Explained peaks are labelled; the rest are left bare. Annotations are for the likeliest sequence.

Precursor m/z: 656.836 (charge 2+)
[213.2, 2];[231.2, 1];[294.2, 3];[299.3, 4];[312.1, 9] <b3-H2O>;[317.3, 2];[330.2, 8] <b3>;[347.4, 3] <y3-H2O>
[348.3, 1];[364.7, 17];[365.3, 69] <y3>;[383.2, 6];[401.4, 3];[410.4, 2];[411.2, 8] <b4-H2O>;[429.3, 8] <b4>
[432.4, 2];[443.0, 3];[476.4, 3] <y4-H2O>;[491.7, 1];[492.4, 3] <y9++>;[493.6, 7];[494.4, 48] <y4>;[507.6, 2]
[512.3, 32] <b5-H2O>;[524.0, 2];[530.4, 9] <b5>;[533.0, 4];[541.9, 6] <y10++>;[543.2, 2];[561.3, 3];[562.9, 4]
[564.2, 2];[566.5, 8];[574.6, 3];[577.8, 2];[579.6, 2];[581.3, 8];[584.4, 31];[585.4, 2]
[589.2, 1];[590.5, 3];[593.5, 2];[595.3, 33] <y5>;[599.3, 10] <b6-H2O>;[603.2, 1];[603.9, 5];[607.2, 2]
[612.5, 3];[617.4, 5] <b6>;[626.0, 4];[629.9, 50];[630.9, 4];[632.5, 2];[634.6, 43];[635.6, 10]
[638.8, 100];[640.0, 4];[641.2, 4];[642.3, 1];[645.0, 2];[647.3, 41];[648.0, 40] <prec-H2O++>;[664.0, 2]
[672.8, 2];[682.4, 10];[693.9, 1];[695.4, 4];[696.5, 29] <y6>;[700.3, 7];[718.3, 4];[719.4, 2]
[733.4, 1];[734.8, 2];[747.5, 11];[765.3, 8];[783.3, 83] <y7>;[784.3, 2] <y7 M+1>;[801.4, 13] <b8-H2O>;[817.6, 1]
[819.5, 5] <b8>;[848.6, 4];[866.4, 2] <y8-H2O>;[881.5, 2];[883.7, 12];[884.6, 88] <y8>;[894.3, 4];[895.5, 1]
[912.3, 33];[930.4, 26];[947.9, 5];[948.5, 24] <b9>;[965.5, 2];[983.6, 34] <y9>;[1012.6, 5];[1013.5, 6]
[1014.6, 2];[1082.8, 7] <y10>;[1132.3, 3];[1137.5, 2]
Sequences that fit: {"ETVVTSTTEPSR[+6.0201]": "99%"}
Mods: a heavy SILAC label on R12
Theoretical neutral mass: 1311.6614 Da
Protein match: Glucosidase 2 subunit beta (Prkcsh, O08795)
Location: 481-492
Species: Mus musculus
Stretches of unproven order: E1-T2, P10-R12

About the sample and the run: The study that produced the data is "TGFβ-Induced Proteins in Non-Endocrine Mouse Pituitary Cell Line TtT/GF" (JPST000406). The sample was prepared from Mus musculus. Sample conditions: strain: TtT/GF; material: cultured cells; silac mix: vehicle (light) and TGFβ (heavy); fraction: fraction 3. Digested with trypsin. The instrument in this experiment was LTQ Orbitrap. Fragment m/z values are accurate only to about 0.5.